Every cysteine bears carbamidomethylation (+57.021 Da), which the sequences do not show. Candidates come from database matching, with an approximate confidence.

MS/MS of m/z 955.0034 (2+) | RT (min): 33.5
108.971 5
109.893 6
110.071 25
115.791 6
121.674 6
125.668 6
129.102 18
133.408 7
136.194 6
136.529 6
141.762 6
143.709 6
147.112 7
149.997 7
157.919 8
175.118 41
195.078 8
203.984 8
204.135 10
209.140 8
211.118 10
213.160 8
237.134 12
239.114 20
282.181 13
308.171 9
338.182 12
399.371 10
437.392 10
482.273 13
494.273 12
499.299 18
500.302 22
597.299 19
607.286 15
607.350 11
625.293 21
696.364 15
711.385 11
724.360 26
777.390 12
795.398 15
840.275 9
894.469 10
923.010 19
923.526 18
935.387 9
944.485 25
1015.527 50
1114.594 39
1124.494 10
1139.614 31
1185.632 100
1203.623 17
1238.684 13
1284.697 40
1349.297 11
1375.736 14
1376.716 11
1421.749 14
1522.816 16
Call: DTGITHVAVAGGVSANNGLR [very likely]
Elemental formula: C79H133N27O28 | Theoretical neutral mass: 1907.9813 Da | Precursor error: +5.7 ppm | Bond coverage: 8 of 19 | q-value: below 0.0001 | Order not shown by the fragments: D1-I4, G11-L19
Peak labels:
- y13, 1185.632
- y11, 1015.527
- y1, 175.118
- y14, 1284.697
- y12, 1114.594
- b7, 724.360
- imm(H), 110.071
- y10, 944.485
- b6, 625.293
- TH internal, 239.114
- a6, 597.299
- y16, 1522.816
- a7, 696.364
- b8, 795.398
- b6-H2O, 607.286
- y15, 1421.749
- b8-H2O, 777.390
- THV internal, 338.182
- HV internal, 237.134
- y15++, 711.385
- b9, 894.469
- TH-CO internal, 211.118
- HVA internal, 308.171
- HV-CO internal, 209.140

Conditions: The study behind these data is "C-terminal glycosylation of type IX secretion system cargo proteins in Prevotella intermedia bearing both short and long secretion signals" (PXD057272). The sample was obtained from Prevotella intermedia ATCC 25611 = DSM 20706. Sample details: strain: ATCC 25611; medium: brain-heart infusion and tryptic soy broth with hemin, vitamin K and cysteine; time: 24 h growth. Protein digestion was performed with trypsin. The peptides were measured on Orbitrap Fusion Lumos.